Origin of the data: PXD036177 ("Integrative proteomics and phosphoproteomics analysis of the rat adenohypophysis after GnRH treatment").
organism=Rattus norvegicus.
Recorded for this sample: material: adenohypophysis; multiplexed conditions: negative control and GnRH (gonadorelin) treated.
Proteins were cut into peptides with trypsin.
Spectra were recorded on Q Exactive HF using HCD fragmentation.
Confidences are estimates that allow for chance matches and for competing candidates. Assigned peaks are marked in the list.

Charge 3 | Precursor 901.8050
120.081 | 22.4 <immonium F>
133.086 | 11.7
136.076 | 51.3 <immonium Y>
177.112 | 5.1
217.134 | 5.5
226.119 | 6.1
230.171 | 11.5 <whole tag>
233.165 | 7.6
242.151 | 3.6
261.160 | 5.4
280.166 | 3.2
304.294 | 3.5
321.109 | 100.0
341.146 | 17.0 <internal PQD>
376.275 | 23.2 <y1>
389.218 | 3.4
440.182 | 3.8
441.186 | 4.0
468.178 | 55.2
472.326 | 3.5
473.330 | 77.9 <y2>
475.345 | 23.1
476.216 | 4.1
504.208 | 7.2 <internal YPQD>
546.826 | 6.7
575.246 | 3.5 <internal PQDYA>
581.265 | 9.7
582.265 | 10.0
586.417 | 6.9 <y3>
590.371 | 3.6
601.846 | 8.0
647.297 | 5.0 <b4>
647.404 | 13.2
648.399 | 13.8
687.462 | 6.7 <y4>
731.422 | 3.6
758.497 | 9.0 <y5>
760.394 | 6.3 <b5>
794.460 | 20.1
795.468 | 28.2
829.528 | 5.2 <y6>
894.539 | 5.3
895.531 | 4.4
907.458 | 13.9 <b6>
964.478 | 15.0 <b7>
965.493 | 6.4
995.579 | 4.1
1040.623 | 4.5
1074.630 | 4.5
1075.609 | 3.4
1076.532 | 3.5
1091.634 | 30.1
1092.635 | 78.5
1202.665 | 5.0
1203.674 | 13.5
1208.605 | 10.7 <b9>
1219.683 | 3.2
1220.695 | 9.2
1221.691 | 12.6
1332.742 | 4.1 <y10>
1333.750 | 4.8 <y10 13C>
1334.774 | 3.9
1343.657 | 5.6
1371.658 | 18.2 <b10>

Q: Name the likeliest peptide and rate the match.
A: [TMT6plex]-NMGDLFGPFYPQDYAATLPK[TMT6plex]
Posterior probability: 99%

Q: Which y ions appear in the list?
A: y1, y2, y3, y4, y5, y6 and y10.

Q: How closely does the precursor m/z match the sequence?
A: The theoretical value, m/z 901.8013, yields a relative error of +4.1 ppm.